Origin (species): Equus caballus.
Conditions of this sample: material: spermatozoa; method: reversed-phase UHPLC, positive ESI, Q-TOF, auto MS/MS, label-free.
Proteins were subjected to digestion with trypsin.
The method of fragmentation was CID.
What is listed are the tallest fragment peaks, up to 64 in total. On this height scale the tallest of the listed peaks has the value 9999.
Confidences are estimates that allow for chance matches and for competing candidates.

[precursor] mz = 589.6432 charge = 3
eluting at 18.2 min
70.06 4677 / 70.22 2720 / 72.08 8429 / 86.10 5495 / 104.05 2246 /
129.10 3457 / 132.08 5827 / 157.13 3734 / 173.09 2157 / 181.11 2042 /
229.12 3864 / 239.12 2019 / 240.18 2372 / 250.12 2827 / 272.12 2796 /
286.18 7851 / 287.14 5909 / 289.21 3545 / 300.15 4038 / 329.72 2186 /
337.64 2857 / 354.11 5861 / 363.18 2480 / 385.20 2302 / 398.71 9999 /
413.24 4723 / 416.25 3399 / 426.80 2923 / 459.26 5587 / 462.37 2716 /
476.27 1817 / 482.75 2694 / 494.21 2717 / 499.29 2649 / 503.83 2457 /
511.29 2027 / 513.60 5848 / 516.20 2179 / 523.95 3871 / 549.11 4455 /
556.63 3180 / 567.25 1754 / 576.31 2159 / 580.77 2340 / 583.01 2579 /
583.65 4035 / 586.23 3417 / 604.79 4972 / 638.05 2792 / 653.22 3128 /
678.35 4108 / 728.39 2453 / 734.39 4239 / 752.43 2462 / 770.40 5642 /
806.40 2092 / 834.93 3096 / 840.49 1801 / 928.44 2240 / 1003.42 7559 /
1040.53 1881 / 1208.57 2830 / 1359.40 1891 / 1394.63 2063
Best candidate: VEAIKDALMAHELGNR
Assignment confidence: very strong
Alternative assignments: nothing close
Elemental formula: C75H127N23O24S | Intensity explained: 29% | Bonds covered: 8 of 15 | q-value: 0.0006 | Species: Equus caballus | Observed mass: 1765.908 Da
Ion assignments: 72.08 (imm(V)); 86.10 (imm(L/I)); 104.05 (imm(M)); 229.12 (b2); 300.15 (b3); 363.18 (y6++); 398.71 (y7++); 413.24 (b4); 459.26 (y4); 583.65 (p-H2O+++); 604.79 (y11-H2O++); 734.39 (y13++); 840.49 (b8); 1040.53 (y9); 1208.57 (y11-H2O)